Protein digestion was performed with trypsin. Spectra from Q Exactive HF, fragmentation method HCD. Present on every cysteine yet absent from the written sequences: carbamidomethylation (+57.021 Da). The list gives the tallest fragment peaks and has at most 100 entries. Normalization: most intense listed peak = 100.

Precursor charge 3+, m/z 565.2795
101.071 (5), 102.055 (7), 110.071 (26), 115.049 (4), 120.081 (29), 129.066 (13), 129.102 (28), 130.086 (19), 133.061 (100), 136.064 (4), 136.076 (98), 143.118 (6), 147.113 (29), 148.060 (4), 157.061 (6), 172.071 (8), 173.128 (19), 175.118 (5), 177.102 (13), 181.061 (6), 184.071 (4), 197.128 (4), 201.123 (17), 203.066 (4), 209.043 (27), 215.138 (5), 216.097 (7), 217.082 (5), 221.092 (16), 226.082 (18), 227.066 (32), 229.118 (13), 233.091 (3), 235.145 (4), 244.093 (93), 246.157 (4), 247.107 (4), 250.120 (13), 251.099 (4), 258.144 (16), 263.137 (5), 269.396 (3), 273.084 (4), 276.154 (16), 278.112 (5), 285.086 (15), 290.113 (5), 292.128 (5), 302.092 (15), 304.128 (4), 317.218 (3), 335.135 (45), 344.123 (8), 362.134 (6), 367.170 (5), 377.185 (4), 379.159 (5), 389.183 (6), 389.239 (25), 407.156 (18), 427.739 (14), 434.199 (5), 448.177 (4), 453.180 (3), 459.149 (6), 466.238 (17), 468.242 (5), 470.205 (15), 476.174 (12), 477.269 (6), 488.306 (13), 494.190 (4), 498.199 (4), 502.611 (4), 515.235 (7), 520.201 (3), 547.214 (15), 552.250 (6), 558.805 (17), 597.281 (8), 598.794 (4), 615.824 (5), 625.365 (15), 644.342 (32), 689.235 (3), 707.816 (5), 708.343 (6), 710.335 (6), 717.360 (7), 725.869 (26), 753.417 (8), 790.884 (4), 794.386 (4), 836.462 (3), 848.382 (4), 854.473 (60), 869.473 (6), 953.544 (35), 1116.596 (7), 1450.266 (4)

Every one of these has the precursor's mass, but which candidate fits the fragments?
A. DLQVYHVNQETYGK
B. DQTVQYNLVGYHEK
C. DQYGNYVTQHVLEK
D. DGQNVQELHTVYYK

Candidate C. The b and y ions that match come to 4 for A, 4 for B, 17 for C and 1 for D.

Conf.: high, 99%
Peak annotations: 101.071 imm. Q, 102.055 imm. E, 110.071 imm. H, 129.102 y1-18, 130.086 y1-17, 136.076 imm. Y, 147.113 y1, 172.071 internal GN, 173.128 internal VT-28, 201.123 internal VT, 216.097 a2, 221.092 internal YG, 226.082 b2-18, 227.066 b2-17, 235.145 internal YV-28, 244.093 b2, 250.120 internal NY-28, 258.144 y2-18, 263.137 internal YV, 276.154 y2, 278.112 internal NY, 292.128 internal QY, 335.135 internal YGN, 367.170 internal TQH, 379.159 a3, 389.239 y3, 407.156 b3, 427.739 y7^2, 434.199 internal GNYV, 466.238 internal VTQH, 477.269 y8^2, 488.306 y4, 498.199 internal YGNY, 558.805 y9^2, 615.824 y10^2, 625.365 y5, 644.342 y11^2, 717.360 y12-17^2, 725.869 y12^2, 753.417 y6, 836.462 y7-18, 854.473 y7, 953.544 y8, 1116.596 y9